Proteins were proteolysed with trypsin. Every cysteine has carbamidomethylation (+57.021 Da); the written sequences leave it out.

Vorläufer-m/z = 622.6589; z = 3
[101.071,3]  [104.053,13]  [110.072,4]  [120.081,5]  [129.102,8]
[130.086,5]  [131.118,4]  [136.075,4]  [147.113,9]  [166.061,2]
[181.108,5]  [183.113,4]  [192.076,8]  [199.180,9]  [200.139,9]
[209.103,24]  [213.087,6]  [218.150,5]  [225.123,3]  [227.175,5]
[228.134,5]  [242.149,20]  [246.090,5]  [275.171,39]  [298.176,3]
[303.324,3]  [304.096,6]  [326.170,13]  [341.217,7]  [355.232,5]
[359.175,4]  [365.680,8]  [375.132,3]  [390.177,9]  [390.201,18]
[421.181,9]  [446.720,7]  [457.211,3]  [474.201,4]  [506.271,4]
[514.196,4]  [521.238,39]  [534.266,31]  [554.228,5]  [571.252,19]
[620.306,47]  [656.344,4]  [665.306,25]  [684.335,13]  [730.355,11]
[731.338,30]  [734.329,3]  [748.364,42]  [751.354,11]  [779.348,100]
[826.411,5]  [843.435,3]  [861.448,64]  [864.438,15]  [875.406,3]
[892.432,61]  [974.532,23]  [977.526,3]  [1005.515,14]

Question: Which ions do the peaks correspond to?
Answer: Imm-Q 101.071, Imm-M 104.053, Imm-H 110.072, y1-H2O 129.102, y1-NH3 130.086, y1 147.113, a2 181.108, internal-IL-CO 199.180, y2-H2O 200.139, b2 209.103, internal-PD 213.087, y2 218.150, internal-IL 227.175, internal-NI 228.134, internal-LQ 242.149, internal-MN 246.090, y3 275.171, internal-MDG 304.096, internal-PDI 326.170, internal-NIL 341.217, internal-LLQ 355.232, internal-IMN 359.175, y7-H2O^2 365.680, internal-MDGA 375.132, b7^2 390.177, y4 390.201, b4 421.181, b8^2 446.720, internal-PDIM 457.211, internal-DIMN 474.201, a5 506.271, y5 521.238, b5 534.266, internal-PDIMN 571.252, y6 620.306, b6 665.306, internal-PDIMNI 684.335, y7-H2O 730.355, y7-NH3 731.338, y7 748.364, a7 751.354, b7 779.348, y8-H2O 843.435, y8 861.448, a8 864.438, b8-NH3 875.406, b8 892.432, y9 974.532, a9 977.526, b9 1005.515

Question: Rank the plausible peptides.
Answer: AHPDIMNILLQVMDGAK (prob. 99%)

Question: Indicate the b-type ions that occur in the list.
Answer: b2, b4, b5, b6, b7, b8 and b9.

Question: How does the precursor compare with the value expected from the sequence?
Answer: From the calculated m/z, 622.6586, an error of +0.5 ppm follows.

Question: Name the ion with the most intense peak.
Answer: m/z 779.348: b7, the first 7 residues (AHPDIMN), charge 1+.

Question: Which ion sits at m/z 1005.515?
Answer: m/z 1005.515 = b9; the first 9 residues (AHPDIMNIL), charge 1+.